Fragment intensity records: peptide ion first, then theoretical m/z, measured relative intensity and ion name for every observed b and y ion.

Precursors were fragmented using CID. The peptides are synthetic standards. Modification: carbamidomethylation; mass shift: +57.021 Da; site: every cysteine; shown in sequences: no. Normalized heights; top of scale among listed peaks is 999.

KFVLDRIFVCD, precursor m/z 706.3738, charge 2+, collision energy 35
276.1707|200 b2
294.0754|509 y2
375.2391|80 b3
393.1439|130 y3
436.7713|20 b7 2+
462.7158|10 y7 2+
488.3231|100 b4
510.3055|80 b8 2+
540.2123|100 y4
559.8397|420 b9 2+
568.7921|10 y9 2+
603.3501|190 b5
639.8550|999 b10 2+
642.3263|20 y10 2+
653.2963|50 y5
759.4512|110 b6
809.3975|380 y6
872.5353|320 b7
924.4244|330 y7
1019.6036|599 b8
1037.5084|440 y8
1118.6721|879 b9
1136.5769|549 y9
1283.6453|599 y10

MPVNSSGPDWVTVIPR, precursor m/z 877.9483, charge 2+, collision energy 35
272.1717|280 y2
328.1689|170 b3
385.2558|519 y3
442.2119|110 b4
484.3242|150 y4
529.2439|70 b5
541.8033|30 y9 2+
585.3719|679 y5
616.2759|60 b6
657.3461|30 y12 2+
673.2974|40 b7
684.4403|330 y6
714.3675|80 y13 2+
763.9017|70 y14 2+
770.3502|20 b8
812.4281|579 y15 2+
870.5196|529 y7
885.3771|100 b9
985.5466|20 y8
1071.4564|60 b10
1082.5994|500 y9
1139.6207|999 y10
1170.5248|170 b11
1226.6528|539 y11
1271.5725|50 b12
1313.6848|400 y12
1370.6409|280 b13
1427.7278|380 y13
1483.7250|330 b14
1526.7961|110 y14
1580.7777|20 b15
1623.8489|10 y15

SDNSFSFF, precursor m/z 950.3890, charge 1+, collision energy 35
313.1547|32 y2
317.1092|43 b3
400.1867|11 y3
404.1412|32 b4
547.2551|118 y4
551.2096|290 b5
634.2871|54 y5
638.2416|290 b6
748.3301|75 y6
785.3101|999 b7

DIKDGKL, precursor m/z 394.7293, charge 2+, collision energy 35
132.1019|50 y1
229.1183|100 b2
280.6738|120 y5 2+
317.2183|220 y3
329.1819|40 b6 2+
337.2158|999 y6 2+
357.2133|40 b3
432.2453|150 y4
472.2402|240 b4
560.3402|440 y5
657.3566|120 b6

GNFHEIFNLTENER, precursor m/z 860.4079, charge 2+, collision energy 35
304.1616|10 y2
418.2045|90 y3
438.2145|10 y7 2+
456.1990|130 b4
547.2471|130 y4
568.2908|60 y9 2+
585.2416|440 b5
587.2880|10 b10 2+
648.2947|380 y5
698.3256|490 b6
701.3415|549 y11 2+
761.3788|180 y6
773.3521|10 b13 2+
774.8757|240 y12 2+
831.8972|40 y13 2+
845.3940|260 b7
875.4218|420 y7
959.4370|110 b8
1022.4902|999 y8
1072.5210|270 b9
1135.5742|779 y9
1173.5687|70 b10
1264.6168|549 y10
1302.6113|70 b11
1401.6757|70 y11
1416.6543|20 b12
1545.6969|60 b13

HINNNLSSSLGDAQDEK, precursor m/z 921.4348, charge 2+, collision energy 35
276.1554|140 y2
365.1932|40 b3
391.1823|150 y3
479.2361|90 b4
484.2332|10 b9 2+
519.2409|100 y4
569.2860|20 b11 2+
590.2780|999 y5
593.2791|160 b5
626.7994|20 b12 2+
662.3180|30 b13 2+
682.3204|10 y13 2+
705.3050|150 y6
706.3631|529 b6
726.3473|30 b14 2+
739.3419|20 y14 2+
762.3264|699 y7
793.3951|230 b7
796.3633|20 y15 2+
848.3821|40 b16 2+
852.9054|90 y16 2+
875.4105|260 y8
880.4272|200 b8
962.4425|340 y9
967.4592|110 b9
1049.4746|480 y10
1080.5432|410 b10
1136.5066|909 y11
1137.5647|500 b11
1249.5907|290 y12
1252.5917|919 b12
1323.6288|200 b13
1363.6335|180 y13
1451.6874|220 b14
1477.6765|150 y14
1566.7142|599 b15
1591.7195|929 y15
1695.7568|130 b16
1704.8035|50 y16

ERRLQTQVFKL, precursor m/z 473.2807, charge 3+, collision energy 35
260.1969|40 y2
392.7249|20 b6 2+
407.2653|20 y3
442.2521|10 b3
456.7541|60 b7 2+
506.3337|210 y4
566.8455|120 y9 2+
579.8226|999 b9 2+
643.8701|839 b10 2+
644.8961|150 y10 2+

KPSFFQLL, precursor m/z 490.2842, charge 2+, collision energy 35
226.1550|50 b2
245.1860|380 y2
313.1870|20 b3
368.1949|210 b6 2+
373.2445|60 y3
424.7369|999 b7 2+
460.2554|190 b4
520.3130|100 y4
607.3239|160 b5
667.3813|10 y5
735.3824|839 b6
754.4134|30 y6
848.4665|979 b7